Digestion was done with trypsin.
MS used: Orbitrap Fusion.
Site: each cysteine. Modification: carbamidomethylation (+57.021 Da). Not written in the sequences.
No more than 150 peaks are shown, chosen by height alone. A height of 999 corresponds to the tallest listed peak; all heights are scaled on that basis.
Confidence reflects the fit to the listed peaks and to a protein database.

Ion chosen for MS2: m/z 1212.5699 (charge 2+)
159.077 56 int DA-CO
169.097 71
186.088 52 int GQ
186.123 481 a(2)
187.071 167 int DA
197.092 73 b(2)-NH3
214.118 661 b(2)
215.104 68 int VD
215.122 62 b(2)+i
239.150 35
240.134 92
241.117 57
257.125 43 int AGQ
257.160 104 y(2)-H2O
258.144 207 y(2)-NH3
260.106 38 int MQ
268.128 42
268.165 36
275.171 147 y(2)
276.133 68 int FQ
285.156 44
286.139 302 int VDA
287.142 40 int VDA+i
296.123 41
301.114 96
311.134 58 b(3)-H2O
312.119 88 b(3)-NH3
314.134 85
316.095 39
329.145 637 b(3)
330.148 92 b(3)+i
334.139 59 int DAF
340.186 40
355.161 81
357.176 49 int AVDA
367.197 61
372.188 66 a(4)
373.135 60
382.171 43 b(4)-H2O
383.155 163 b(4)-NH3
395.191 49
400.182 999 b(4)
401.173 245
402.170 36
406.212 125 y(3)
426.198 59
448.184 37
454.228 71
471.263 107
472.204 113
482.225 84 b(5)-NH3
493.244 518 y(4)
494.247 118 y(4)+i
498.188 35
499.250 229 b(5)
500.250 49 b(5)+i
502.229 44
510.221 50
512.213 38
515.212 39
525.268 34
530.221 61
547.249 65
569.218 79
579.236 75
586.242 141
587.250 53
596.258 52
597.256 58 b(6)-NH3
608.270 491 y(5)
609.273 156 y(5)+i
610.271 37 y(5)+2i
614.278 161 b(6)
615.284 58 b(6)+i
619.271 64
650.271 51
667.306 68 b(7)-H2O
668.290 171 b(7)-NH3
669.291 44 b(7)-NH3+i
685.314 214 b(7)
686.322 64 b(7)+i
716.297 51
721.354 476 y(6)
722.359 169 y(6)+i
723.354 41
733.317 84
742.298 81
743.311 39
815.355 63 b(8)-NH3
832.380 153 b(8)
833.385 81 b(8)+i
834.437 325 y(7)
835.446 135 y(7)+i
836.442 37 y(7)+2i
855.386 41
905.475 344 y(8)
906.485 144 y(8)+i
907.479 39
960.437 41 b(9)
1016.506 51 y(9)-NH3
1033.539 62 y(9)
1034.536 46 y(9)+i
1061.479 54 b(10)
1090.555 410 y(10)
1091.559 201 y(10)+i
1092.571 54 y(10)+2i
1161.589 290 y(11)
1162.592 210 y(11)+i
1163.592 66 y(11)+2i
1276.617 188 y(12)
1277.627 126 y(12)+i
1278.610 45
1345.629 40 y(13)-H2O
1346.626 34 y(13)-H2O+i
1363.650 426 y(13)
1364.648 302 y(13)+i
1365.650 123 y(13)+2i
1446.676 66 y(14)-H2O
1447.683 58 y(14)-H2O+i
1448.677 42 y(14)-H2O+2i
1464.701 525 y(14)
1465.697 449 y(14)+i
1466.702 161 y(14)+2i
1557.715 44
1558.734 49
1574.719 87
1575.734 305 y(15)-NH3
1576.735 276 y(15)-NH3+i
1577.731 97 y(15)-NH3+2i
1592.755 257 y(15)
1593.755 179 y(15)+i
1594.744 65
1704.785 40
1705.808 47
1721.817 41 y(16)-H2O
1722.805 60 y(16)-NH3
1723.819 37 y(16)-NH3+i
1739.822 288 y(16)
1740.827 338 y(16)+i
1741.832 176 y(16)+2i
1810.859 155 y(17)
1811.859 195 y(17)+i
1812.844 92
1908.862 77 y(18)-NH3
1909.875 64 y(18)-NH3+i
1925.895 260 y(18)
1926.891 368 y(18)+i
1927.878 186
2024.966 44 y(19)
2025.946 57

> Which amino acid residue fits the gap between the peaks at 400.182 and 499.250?
The match is valine (V): gap 99.068, residue mass 99.068.

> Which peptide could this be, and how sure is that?
NVDAVDAFQTSDAGQALLDSMQK, 0.99

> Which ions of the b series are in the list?
b2, b3, b4, b5, b6, b7, b8, b9 and b10.

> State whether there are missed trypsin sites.
It has none.